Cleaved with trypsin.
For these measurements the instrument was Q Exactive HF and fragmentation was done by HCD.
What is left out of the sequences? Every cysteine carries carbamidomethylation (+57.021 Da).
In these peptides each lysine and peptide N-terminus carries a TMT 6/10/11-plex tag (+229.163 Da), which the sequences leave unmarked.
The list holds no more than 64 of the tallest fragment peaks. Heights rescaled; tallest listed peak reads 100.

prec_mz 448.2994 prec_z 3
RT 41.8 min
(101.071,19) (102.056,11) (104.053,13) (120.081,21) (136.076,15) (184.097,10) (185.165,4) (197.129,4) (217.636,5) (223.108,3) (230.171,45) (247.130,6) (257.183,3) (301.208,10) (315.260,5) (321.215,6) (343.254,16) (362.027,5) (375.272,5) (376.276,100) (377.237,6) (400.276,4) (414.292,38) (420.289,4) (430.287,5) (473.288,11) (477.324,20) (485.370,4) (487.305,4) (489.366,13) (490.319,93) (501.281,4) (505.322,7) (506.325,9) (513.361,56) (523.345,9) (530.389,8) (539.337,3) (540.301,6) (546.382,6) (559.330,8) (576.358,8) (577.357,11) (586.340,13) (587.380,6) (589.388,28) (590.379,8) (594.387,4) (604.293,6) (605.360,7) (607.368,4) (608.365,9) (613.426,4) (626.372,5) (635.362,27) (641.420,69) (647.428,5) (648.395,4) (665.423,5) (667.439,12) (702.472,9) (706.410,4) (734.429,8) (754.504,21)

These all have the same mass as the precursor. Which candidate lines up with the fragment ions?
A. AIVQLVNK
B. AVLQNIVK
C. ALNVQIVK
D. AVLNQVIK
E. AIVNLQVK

The peptide is AIVQLVNK (A). Matched fragment ions of the b and y series: 9 for A, 6 for B, 3 for C, 5 for D and 4 for E.

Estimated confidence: 99%
Peak assignments: 101.071 Imm-Q, 230.171 intact tag, 301.208 b1, 376.276 y1, 414.292 b2, 473.288 y2-NH3, 485.370 a3, 490.319 y2, 513.361 b3, 589.388 y3, 613.426 a4, 641.420 b4, 702.472 y4, 754.504 b5